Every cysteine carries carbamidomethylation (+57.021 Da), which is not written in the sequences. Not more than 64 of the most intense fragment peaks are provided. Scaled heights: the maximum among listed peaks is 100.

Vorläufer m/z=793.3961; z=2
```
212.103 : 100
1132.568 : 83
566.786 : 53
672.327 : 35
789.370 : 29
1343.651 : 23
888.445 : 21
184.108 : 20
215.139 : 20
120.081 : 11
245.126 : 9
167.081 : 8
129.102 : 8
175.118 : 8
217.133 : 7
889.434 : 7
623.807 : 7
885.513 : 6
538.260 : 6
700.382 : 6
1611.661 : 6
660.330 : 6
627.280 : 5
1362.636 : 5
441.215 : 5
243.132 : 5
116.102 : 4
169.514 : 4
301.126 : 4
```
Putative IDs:
- IEPNPFVEEENLR (prob. 99%)
Formula: C70H108N18O24 | Calculated mass: 1584.7784 Da | Intensity explained: 85%
Ions assigned:
int. PN 212.103
y9 1132.568
y9++ 566.786
y11++ 672.327
y6 789.370
y11 1343.651
y7 888.445
int. PN-CO 184.108
a2 215.139
F immonium 120.081
int. PF 245.126
y1 175.118
int. PF-CO 217.133
y10++ 623.807
y5 660.330
b2 243.132

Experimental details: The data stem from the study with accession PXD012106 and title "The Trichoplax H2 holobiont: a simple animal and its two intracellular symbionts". The specimen is from Trichoplax sp. H2. FASP digestion of pooled Trichoplax (10 or 30 animals), 0.8-3 ug peptide, nanoLC 75 cm C18 column with 460 min gradient, Q Exactive Plus. Experimental condition: material: whole animals. Proteolysis: trypsin. The experiment used HCD for fragmentation.